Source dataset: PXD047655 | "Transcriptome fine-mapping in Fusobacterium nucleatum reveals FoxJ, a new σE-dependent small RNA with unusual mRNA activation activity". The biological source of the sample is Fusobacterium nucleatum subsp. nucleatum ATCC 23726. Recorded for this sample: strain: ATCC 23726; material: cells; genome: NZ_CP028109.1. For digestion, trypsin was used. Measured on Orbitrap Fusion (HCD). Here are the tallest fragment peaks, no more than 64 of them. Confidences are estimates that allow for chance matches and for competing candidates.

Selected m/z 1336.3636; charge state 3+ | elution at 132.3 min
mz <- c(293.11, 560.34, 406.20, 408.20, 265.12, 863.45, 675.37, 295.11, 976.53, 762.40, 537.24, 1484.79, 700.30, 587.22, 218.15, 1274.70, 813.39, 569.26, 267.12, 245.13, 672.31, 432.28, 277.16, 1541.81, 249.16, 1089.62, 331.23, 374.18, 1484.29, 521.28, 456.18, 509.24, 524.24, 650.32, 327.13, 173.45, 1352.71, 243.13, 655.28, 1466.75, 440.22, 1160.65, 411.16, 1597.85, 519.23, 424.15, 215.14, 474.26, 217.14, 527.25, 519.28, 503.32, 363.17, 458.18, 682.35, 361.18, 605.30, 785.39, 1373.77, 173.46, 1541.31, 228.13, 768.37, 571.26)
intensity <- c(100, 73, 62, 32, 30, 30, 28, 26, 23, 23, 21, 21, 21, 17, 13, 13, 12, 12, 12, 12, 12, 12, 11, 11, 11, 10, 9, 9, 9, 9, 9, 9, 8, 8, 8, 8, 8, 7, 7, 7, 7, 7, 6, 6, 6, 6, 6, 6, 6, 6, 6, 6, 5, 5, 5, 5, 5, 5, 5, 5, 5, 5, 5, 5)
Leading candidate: YEIMYIINPTVLEEGREELVNQVNALLTSN(deam)GATIAK [99%]
Mods: deamidation on N30
Bond coverage: 20 of 35
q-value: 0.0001
Precursor neutral mass: 4006.069 Da
Matched peaks: y2 = 218.15 | y3 = 331.23 | y4 = 432.28 | y5 = 503.32 | y6 = 560.34 | y7 = 675.37 | y8 = 762.40 | y9 = 863.45 | y10 = 976.53 | y11 = 1089.62 | y12 = 1160.65 | y13 = 1274.70 | y14 = 1373.77 | y28 2+ = 1484.29 | y29 2+ = 1541.31 | y30 2+ = 1597.85 | b2 = 293.11 | b3 = 406.20 | b4 = 537.24 | b5 = 700.30 | b6 = 813.39 | y15-NH3 = 1484.79 | b4-H2O = 519.23 | a2 = 265.12 | a4 = 509.24 | a5 = 672.31 | a6 = 785.39 | int LT = 215.14 | int IM-CO = 217.14 | int IN = 228.13 | int EI = 243.13 | int IM = 245.13 | int YI-CO = 249.16 | int MY-CO = 267.12 | int YI = 277.16 | int MY = 295.11 | int EIM = 374.18 | int IMY = 408.20 | int IMYI = 521.28 | y29 2+ isotope = 1541.81